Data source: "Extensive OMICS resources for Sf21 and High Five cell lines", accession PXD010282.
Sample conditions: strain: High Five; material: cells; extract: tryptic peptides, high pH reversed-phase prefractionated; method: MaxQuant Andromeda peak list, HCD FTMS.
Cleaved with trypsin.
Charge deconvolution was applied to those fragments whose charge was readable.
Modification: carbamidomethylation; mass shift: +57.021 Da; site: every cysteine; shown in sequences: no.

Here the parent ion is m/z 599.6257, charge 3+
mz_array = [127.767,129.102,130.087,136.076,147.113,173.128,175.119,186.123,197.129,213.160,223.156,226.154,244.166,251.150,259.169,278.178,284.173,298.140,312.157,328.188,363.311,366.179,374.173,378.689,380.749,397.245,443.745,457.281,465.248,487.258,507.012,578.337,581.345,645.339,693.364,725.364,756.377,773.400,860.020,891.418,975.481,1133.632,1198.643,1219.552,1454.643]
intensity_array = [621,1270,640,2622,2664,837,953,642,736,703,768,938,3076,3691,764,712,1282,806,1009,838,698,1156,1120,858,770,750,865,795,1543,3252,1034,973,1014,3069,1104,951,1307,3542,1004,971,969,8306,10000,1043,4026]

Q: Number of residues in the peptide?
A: Residue count: 15.

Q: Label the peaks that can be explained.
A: y1 at 147.113, y2 at 244.166, y4 at 457.281, y6 at 725.364, y8 at 975.481, y10 at 1219.552, b2 at 251.150, b3 at 366.179, b4 at 465.248, b5 at 578.337, b6 at 693.364, b12 at 1454.643, y1-H2O at 129.102, y1-NH3 at 130.087, y2-H2O at 226.154, b8-H2O at 891.418, a2 at 223.156, internal LDV at 328.188, imm. Y at 136.076

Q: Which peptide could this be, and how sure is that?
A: HLDVIN[Deamidated]ESYMHNVPK
Assignment confidence: 99%
Runners-up: nothing close

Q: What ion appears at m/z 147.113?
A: The signal at m/z 147.113 is annotated y1: the last residue (K), charge 1+.

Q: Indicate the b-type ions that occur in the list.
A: b2, b3, b4, b5, b6 and b12.